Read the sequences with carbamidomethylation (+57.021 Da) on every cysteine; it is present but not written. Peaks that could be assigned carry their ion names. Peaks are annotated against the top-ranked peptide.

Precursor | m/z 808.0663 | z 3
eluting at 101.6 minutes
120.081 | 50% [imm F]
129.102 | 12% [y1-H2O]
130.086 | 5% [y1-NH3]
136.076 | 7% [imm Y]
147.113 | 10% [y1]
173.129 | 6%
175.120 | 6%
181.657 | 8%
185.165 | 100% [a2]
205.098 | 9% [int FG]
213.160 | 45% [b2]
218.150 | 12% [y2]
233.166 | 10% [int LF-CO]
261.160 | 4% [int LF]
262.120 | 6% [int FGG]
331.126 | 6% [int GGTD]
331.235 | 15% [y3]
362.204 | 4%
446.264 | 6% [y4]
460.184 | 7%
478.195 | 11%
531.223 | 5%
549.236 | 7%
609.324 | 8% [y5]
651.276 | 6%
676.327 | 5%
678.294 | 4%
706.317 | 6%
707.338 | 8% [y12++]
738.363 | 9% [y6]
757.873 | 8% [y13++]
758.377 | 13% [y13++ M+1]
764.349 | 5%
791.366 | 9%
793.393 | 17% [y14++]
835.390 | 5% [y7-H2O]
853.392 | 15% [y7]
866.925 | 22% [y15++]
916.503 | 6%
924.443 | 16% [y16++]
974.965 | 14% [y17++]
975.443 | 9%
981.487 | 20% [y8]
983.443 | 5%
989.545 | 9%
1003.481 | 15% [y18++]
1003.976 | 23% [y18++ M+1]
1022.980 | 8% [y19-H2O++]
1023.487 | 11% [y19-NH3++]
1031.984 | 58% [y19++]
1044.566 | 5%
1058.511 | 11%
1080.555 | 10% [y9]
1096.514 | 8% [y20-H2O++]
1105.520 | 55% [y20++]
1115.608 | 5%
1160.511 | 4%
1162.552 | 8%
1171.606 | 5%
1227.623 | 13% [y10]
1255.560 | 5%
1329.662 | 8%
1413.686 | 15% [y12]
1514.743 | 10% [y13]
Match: VLFGGTDFATGEFVKDEYDLAK
Confidence in the match: 0.99
Other contenders: nothing close
Elemental formula: C112H164N24O36
Precursor error: +1.3 ppm
Matched intensity: 80%
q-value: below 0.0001
From protein: Medium/long-chain-fatty-acid--CoA/3-oxocholest-4-en-26-oate--CoA ligase (fadD19, P9WQ51)
Protein's organism: Mycobacterium tuberculosis
Order taken from the database: V1-L2, G11-E12

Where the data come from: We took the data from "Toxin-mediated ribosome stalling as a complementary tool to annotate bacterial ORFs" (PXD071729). Sample from Mycobacterium tuberculosis H37Rv. For digestion, trypsin was used. Mass spectrometer used: Orbitrap Eclipse.